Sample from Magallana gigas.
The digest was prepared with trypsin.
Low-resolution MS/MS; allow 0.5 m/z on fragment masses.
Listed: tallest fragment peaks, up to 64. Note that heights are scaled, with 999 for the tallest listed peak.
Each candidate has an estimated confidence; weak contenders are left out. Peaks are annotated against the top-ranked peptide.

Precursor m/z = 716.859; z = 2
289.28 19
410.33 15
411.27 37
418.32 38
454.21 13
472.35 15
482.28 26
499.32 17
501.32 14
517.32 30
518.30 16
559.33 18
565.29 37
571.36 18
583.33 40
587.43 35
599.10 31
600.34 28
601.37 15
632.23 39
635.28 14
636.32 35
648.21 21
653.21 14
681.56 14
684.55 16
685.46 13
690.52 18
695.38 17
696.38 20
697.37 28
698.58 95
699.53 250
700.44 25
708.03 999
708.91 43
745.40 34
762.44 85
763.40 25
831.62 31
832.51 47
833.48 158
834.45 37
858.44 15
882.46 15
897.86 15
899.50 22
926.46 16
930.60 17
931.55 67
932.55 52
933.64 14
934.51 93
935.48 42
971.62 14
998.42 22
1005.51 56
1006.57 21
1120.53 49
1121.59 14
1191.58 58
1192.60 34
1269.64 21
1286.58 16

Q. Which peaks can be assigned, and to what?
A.
p-H2O²⁺ 708.03
y8 833.48
y9 934.51
y7 762.44
y12 1191.58
y10 1005.51
y11 1120.53
y9 isotope 935.48
b6-NH3 583.33
y4 418.32
y8 isotope 834.45
b4-NH3 411.27
y7-NH3 745.40
y12 isotope 1192.60
y5 517.32
b6 600.34
b5-NH3 482.28
y7 isotope 763.40
b10-NH3 998.42
b9-NH3 899.50
y10 isotope 1006.57
b13-NH3 1269.64
b6 isotope 601.37
y11 isotope 1121.59

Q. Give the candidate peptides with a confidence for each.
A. QLADATANMVEAAK
Confidence: 0.99